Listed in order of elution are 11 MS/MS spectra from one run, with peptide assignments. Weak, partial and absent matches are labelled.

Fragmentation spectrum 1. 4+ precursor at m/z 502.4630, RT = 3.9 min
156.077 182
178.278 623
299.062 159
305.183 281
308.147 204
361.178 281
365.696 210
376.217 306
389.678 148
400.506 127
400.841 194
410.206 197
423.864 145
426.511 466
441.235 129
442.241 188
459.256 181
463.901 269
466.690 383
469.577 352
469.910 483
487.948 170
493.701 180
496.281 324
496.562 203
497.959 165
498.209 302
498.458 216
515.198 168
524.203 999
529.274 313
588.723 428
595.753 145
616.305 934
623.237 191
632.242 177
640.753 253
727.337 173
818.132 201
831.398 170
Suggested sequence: [+43.0058]-GRKDDDSDDESQSSHTGK
Conf.: 75%
Marked peaks: 305.183 = y(3); 442.241 = y(4); 529.274 = y(5); 616.305 = y(6); 831.398 = y(8); 595.753 = y(11)^2; 426.511 = y(12)^3; 308.147 = b(5)^2; 466.690 = b(8)^2; 524.203 = b(9)^2; 588.723 = b(10)^2; 632.242 = b(11)^2; 727.337 = y(7)-17; 515.198 = b(9)-18^2; 623.237 = b(11)-18^2; 497.959 = p-18^4; 498.209 = p-17^4; 498.458 = p-17^4 13C

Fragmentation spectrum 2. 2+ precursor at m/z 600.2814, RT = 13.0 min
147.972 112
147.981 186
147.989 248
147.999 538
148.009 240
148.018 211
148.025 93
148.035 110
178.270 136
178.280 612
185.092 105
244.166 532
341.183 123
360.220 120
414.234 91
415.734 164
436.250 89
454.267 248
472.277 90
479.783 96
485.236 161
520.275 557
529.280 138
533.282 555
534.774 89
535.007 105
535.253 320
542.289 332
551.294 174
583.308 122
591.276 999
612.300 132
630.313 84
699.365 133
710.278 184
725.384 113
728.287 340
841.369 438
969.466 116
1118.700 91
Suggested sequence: ETKLESTS[+79.9663]PK
Conf.: 75%
Alternatives: ETKLEST[+79.9663]SPK (5%)
The peaks do not settle the modification site.
Marked peaks (best match): 244.166 = y(2); 728.287 = y(6); 841.369 = y(7); 969.466 = y(8); 485.236 = y(8)^2; 472.277 = b(4); 414.234 = y(4)-98; 630.313 = y(6)-98; 710.278 = y(6)-18; 436.250 = y(8)-98^2; 341.183 = b(3)-18; 454.267 = b(4)-18; 583.308 = b(5)-18; 551.294 = p-98^2; 591.276 = p-18^2

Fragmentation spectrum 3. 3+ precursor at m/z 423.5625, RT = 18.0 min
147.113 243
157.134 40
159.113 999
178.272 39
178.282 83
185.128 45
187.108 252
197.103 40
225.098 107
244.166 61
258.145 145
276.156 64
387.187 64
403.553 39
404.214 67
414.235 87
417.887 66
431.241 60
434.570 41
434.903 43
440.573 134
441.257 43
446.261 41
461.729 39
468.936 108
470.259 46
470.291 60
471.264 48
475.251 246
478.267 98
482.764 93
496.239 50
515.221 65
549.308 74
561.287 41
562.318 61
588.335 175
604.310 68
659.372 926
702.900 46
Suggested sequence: [+43.0058]-QIRHESGASIK
Conf.: 35%
Marked peaks: 147.113 = y(1); 562.318 = y(6); 549.308 = y(10)^2; 441.257 = b(3); 461.729 = b(8)^2; 561.287 = b(4)-17; 496.239 = b(9)-18^2; 417.887 = p-17^3

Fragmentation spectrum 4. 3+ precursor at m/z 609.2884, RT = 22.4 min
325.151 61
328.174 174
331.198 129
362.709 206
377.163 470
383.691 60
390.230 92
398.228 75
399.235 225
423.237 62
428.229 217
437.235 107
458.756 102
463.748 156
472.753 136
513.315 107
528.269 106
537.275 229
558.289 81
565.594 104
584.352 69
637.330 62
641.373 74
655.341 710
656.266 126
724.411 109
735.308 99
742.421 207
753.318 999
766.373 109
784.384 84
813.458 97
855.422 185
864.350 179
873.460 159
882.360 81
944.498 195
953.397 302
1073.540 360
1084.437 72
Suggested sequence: RKIDAGTMAEPSAS[+79.9663]PSK
Conf.: 90%
Matched intensity: 85% | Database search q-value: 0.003 | Order not shown by the fragments: R1-D4, S12-S14, P15-K17
Marked peaks: 331.198 = y(3); 656.266 = y(6); 753.318 = y(7); 377.163 = y(7)^2; 882.360 = y(8); 953.397 = y(9); 1084.437 = y(10); 513.315 = b(4); 584.352 = b(5); 641.373 = b(6); 742.421 = b(7); 873.460 = b(8); 437.235 = b(8)^2; 944.498 = b(9); 472.753 = b(9)^2; 1073.540 = b(10); 537.275 = b(10)^2; 558.289 = y(6)-98; 655.341 = y(7)-98; 735.308 = y(7)-18; 328.174 = y(7)-98^2; 784.384 = y(8)-98; 864.350 = y(8)-18; 855.422 = y(9)-98; 724.411 = b(7)-18; 362.709 = b(7)-18^2; 428.229 = b(8)-18^2; 463.748 = b(9)-18^2; 528.269 = b(10)-18^2

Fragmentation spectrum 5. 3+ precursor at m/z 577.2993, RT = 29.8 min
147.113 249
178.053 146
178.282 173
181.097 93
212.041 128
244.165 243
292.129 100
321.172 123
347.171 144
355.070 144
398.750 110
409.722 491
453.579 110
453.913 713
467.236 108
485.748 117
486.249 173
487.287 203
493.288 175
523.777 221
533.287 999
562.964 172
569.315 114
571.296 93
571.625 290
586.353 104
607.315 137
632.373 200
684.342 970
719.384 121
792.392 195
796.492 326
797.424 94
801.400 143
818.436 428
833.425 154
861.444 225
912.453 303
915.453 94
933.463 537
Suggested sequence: [+43.0058]-LRQQDLDGELRSEK
Conf.: 30%
Marked peaks: 147.113 = y(1); 632.373 = y(5); 818.436 = y(7); 409.722 = y(7)^2; 933.463 = y(8); 467.236 = y(8)^2; 523.777 = y(9)^2; 569.315 = b(4); 684.342 = b(5); 797.424 = b(6); 912.453 = b(7); 792.392 = b(13)^2; 915.453 = y(8)-18; 571.296 = p-18^3; 571.625 = p-17^3

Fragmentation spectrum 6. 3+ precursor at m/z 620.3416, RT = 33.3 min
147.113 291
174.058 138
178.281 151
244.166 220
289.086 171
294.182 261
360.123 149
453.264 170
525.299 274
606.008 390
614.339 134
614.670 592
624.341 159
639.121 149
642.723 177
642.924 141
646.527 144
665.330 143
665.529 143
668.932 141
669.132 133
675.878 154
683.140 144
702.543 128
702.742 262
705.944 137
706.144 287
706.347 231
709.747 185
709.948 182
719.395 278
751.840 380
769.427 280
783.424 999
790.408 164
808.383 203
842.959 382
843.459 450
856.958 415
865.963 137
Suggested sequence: unidentified

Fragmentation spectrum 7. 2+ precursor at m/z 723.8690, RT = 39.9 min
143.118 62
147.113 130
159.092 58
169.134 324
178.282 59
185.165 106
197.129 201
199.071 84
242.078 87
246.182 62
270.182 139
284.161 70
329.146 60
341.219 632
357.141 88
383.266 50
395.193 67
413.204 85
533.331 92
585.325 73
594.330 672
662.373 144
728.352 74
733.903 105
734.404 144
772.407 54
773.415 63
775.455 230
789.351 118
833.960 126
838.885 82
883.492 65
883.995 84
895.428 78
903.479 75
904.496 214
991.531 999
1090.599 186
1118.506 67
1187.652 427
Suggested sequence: [+43.0058]-SEPVSEIETSVVK
Conf.: 85%
Matched intensity: 63% | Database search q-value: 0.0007 | Order not shown by the fragments: S1-E2, T9-V11
Marked peaks: 147.113 = y(1); 246.182 = y(2); 533.331 = y(5); 662.373 = y(6); 775.455 = y(7); 904.496 = y(8); 991.531 = y(9); 1090.599 = y(10); 1187.652 = y(11); 594.330 = y(11)^2; 357.141 = b(3); 585.325 = y(11)-18^2; 242.078 = b(2)-18; 329.146 = a(3); 169.134 = internal PV-28; 197.129 = internal PV; 284.161 = internal PVS; 413.204 = internal EPVS

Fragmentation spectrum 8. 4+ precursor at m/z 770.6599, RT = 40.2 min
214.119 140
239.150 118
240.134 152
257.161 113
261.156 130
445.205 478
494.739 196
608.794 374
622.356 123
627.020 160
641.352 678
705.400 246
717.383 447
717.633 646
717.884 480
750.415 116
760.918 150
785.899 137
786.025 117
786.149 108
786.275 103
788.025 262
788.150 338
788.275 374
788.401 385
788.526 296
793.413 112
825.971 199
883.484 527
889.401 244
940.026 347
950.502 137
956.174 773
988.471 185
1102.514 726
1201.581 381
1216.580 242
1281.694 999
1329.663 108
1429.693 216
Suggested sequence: no confident match

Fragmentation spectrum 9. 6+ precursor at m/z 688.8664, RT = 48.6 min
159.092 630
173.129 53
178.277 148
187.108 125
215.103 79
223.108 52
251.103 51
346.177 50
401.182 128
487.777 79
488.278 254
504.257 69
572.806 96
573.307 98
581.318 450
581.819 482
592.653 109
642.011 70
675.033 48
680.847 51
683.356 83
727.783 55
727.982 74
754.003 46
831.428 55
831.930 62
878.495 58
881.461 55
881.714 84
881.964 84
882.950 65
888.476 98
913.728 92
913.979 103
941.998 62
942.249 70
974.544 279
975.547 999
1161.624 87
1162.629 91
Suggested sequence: YSILQQTPRSPGLFSVHPSTGVITTVSHYLDREVVDK picked at isotope +1
Conf.: 60%
Marked peaks: 680.847 = y(11)^2; 831.428 = y(14)^2; 251.103 = b(2); 346.177 = b(3)-18; 223.108 = a(2); 831.930 = y(14)^2 13C

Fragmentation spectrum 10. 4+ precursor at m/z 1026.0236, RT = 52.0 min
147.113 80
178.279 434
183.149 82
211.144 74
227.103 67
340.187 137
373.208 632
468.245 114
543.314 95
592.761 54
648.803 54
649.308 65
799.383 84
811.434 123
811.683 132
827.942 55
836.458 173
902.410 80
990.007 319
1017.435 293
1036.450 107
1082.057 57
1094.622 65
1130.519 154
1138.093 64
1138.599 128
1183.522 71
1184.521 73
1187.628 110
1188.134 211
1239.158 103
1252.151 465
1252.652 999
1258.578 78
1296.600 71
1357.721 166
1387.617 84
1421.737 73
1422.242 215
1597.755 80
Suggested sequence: AFERC[+57.0215]SEGVFLLTTTPRPVIVEPLEQLDDEDGLPEK picked at isotope +1
Conf.: 90%
Matched intensity: 74% | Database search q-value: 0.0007 | Order not shown by the fragments: A1-V9, L12-I20, P23-L24, D29-D31, G32-L33, P34-E35
Marked peaks: 147.113 = y(1); 373.208 = y(3); 543.314 = y(5); 902.410 = y(8); 1017.435 = y(9); 1130.519 = y(10); 1258.578 = y(11); 1387.617 = y(12); 1597.755 = y(14); 799.383 = y(14)^2; 1036.450 = b(9); 1183.522 = b(10); 1296.600 = b(11); 648.803 = b(11)^2; 1138.093 = b(20)^2; 1187.628 = b(21)^2; 1252.151 = b(22)^2; 1421.737 = b(25)^2; 183.149 = internal PL-28; 211.144 = internal PL; 227.103 = internal EP; 340.187 = internal EPL; 468.245 = internal PLEQ; 649.308 = b(11)^2 13C; 1138.599 = b(20)^2 13C; 1184.521 = b(10) 13C; 1188.134 = b(21)^2 13C; 1252.652 = b(22)^2 13C; 1422.242 = b(25)^2 13C

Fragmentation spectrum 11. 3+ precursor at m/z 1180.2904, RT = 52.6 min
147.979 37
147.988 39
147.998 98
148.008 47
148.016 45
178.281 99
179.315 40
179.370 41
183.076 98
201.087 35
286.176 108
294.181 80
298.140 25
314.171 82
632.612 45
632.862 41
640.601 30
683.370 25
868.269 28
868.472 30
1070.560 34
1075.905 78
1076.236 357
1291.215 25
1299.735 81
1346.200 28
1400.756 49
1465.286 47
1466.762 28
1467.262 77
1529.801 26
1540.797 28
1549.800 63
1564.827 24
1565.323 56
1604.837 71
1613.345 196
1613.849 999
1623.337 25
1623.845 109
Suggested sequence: [+42.0106]-SAIPAEESDQLLIRPLGAGQEVGRSC[+57.0215]IILEFK
Conf.: 35%
Marked peaks: 294.181 = y(2); 1564.827 = y(28)^2; 1613.345 = y(29)^2; 1075.905 = y(29)^3; 201.087 = b(2); 314.171 = b(3); 1623.337 = b(30)^2; 1604.837 = y(29)-17^2; 183.076 = b(2)-18; 286.176 = a(3); 298.140 = internal PAE; 1565.323 = y(28)^2 13C

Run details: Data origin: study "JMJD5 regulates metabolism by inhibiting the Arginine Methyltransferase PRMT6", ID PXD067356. Species listed for the study: Homo sapiens and Mus musculus. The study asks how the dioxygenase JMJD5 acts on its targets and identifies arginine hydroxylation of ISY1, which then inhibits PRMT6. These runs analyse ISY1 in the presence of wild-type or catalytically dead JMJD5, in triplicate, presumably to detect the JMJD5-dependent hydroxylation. Digested with trypsin. MS2 spectra: HCD, acquired on Orbitrap Fusion Lumos.